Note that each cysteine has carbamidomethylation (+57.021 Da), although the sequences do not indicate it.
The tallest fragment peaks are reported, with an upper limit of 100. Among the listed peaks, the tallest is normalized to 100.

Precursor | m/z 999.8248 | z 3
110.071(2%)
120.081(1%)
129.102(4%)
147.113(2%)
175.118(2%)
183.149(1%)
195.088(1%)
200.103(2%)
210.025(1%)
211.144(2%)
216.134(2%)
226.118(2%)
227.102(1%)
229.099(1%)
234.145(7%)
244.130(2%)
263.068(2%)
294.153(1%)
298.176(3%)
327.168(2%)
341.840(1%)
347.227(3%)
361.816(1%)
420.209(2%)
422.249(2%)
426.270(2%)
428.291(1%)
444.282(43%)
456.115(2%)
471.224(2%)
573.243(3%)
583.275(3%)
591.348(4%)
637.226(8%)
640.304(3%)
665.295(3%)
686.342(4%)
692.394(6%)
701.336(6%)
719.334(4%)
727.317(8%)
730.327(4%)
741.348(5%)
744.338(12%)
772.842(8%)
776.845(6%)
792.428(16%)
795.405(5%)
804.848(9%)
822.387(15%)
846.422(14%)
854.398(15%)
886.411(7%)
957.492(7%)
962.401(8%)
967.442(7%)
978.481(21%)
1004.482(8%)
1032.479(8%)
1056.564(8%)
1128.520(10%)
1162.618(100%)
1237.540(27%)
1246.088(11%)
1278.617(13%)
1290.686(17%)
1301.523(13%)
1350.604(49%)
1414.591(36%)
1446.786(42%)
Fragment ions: 147.113 is y1; 234.145 is y2; 347.227 is y3; 444.282 is y4; 591.348 is y5; 692.394 is y6; 1162.618 is y10; 1446.786 is y13; 792.428 is y14^2+; 244.130 is b2; 637.226 is b5; 1301.523 is b11; 1414.591 is b12; 804.848 is b14^2+; 1032.479 is b18^2+; 129.102 is y1-H2O; 426.270 is y4-H2O; 226.118 is b2-H2O; 227.102 is b2-NH3; 327.168 is b3-CH4SO; 962.401 is b8-CH4SO; 1350.604 is b12-CH4SO; 216.134 is a2; 183.149 is internal PL-CO; 195.088 is internal HG; 211.144 is internal PL; 229.099 is internal PM; 263.068 is internal DM[+15.9949]; 294.153 is internal HGV; 298.176 is internal PLS; 422.249 is internal HGVK; 471.224 is internal PMIE; 110.071 is immonium H; 120.081 is immonium F
What it could be:
* KDM[+15.9949]MDM[+15.9949]LEFAGLHGVKPMIETFPLSK (0.50)
* KDMM[+15.9949]DM[+15.9949]LEFAGLHGVKPMIETFPLSK (0.45)
The site of the modification is ambiguous.

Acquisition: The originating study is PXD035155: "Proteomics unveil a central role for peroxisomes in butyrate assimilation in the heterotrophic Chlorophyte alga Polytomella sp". Source organism: Polytomella sp. SAG 198.80. Digested with trypsin. MS used: Q Exactive HF.